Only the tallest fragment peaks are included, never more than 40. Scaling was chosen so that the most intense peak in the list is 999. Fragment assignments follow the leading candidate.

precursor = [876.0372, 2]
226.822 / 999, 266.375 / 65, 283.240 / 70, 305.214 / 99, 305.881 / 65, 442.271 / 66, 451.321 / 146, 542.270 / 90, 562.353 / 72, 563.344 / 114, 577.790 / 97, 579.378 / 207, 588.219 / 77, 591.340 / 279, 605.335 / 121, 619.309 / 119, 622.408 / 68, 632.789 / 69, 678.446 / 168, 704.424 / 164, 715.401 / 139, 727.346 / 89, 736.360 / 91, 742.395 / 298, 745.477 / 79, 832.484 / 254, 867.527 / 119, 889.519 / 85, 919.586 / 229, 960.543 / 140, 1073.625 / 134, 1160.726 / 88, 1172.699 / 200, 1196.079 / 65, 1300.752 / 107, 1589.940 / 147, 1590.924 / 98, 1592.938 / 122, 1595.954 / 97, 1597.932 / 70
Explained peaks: 451.321 [y1+ +K(tmtpro)], 579.378 [y2+ +Q], 678.446 [y3+ +V], 919.586 [y6+ +GAL], 1160.726 [y8+ +LQ], 591.340 [b3+ +(tmtpro)-SAQ], 704.424 [b4+ +L], 832.484 [b5+ +Q], 960.543 [b7+ +GA], 1073.625 [b8+ +L], 1172.699 [b9+ +V], 1300.752 [b10+ +Q], 562.353 [y2-NH3+], 563.344 [a3+], 867.527 [precursor-NH3++], 305.214 [intact tag]
Candidate: (tmtpro)-SAQLQGALVQK(tmtpro) (high)
Modified residues: a TMTpro tag on the N-terminus and a TMTpro tag on K11 | Elemental formula: C65[13C]14H137N17[15N]4O22 | Calculated monoisotopic mass: 1750.0598 Da | Error: +0.0 ppm | Explained intensity: 43% | Cleavages seen: 7 of 10 | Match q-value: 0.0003 | Organism: Bdellovibrio bacteriovorus | Precursor neutral mass: 1750.060 Da

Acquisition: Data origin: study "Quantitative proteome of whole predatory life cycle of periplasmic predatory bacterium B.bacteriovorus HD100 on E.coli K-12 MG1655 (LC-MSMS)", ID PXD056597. Taxon: Bdellovibrio bacteriovorus HD100. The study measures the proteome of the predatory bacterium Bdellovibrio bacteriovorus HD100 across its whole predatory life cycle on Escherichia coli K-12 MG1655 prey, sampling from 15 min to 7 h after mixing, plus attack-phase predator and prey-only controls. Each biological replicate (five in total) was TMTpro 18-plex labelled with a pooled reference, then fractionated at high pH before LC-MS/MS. The sample: strain: HD100 and K-12 MG1655; material: cell pellet; genotype: wild type; medium: Ca/HEPES buffer. Cleaved with trypsin. The instrument was Orbitrap Fusion Lumos.